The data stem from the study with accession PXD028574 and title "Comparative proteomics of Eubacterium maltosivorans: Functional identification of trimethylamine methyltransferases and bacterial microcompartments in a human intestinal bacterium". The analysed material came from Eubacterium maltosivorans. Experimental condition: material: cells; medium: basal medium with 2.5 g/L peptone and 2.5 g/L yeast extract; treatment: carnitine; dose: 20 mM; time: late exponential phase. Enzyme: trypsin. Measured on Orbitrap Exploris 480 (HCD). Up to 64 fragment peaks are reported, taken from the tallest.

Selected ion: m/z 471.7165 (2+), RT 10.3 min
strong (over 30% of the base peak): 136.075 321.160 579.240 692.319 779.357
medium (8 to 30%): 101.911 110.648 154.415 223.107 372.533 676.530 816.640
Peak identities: 321.160 y_2 | 579.240 y_4 | 692.319 y_5 | 779.357 y_6 | 223.107 a_2 | 136.075 Y immonium
Sequences that fit:
1) YSIEEC(pam)K: 75%
2) other: 25%